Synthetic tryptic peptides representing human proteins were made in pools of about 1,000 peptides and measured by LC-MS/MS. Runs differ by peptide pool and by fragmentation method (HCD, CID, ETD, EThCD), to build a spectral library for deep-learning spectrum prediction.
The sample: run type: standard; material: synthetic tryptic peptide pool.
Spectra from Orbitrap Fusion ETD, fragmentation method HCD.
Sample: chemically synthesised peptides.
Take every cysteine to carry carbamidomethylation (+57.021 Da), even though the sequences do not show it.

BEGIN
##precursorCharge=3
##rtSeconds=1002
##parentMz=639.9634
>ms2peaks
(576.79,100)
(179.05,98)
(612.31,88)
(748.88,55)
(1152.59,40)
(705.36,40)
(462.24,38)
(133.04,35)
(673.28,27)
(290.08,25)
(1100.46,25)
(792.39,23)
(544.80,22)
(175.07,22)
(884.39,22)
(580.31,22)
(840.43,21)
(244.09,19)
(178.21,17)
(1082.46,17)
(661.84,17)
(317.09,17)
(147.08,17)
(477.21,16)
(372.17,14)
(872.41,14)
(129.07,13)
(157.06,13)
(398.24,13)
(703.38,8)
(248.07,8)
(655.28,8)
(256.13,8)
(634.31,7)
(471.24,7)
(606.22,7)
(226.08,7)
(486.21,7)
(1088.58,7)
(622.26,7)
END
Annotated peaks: 462.24 is y4, 703.38 is y6 +LQ, 840.43 is y7 +H, 1152.59 is y10 +PSQ, 576.79 is y10^2, 612.31 is y11^2 +A, 661.84 is y12^2 +V, 705.36 is y13^2 +S, 748.88 is y14^2 +S, 792.39 is y15^2 +S, 872.41 is y16^2 +C, 175.07 is b2 +SS, 398.24 is y4-CH4SO, 1088.58 is y10-CH4SO, 544.80 is y10-CH4SO^2, 580.31 is y11-CH4SO^2, 157.06 is b2-H2O, 317.09 is b3-H2O, 147.08 is a2, 248.07 is internal SC, 256.13 is internal APS, 133.04 is immonium C(cam)
Match: SSCSSSVAPSQHLQPM(ox)AK, probability 99%
Intensity explained: 65%
Observed mass: 1916.868 Da
Stretches of unproven order: P9-Q11, L13-Q14, P15-K18